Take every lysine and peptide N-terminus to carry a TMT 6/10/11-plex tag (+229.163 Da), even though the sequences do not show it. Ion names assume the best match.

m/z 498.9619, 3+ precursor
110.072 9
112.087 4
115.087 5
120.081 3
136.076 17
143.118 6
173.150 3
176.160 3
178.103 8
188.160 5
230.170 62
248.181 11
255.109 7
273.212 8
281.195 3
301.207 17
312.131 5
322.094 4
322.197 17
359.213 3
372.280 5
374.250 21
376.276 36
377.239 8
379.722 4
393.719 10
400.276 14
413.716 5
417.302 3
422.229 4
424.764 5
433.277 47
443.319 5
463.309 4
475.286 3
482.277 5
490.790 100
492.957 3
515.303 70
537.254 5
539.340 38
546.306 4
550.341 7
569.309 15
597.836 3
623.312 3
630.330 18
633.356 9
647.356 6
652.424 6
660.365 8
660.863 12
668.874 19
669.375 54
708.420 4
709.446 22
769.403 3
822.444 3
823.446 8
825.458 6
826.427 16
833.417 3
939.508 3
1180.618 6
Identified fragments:
- y(1), 376.28
- y(2), 539.34
- y(3), 652.42
- y(4), 709.45
- y(5)^2, 433.28
- y(6)^2, 490.79
- y(8)^2, 597.84
- b(1), 301.21
- b(2), 400.28
- b(3), 515.30
- b(4), 630.33
- b(5)^2, 393.72
- b(6)^2, 422.23
- y(5)-NH3^2, 424.76
- y(6)-NH3^2, 482.28
- b(5)-NH3, 769.40
- b(6)-NH3, 826.43
- b(6)-NH3^2, 413.72
- b(7)-NH3, 939.51
- a(1), 273.21
- a(2), 372.28
- precursor-H2O^3, 492.96
- imm R-NH3, 112.09
- imm Y, 136.08
- intact tag, 230.17
Proposed peptide: AVDDRGLYK
Assignment confidence: 0.99
Close rivals: -
PTMs: only the fixed ones
Molecular formula: C61[13C]8H113N15[15N]2O19
Calculated mass: 1493.8608 Da
Share of listed intensity explained: 63%
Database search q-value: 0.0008

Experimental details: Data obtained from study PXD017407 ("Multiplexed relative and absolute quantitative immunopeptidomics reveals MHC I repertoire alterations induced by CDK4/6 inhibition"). The sample analysed here came from Homo sapiens. MHC class I peptides immunoprecipitated with heavy-labelled hipMHC standards added, size-exclusion filtered, TMT 6-plex labelled, SP3 cleanup; C18 trap and analytical capillary column, Q Exactive HF-X. Recorded for this sample: strain: SK-MEL-28; material: cultured cells; extract: MHC class I immunoprecipitated peptides. Protease: trypsin. Fragmentation by HCD.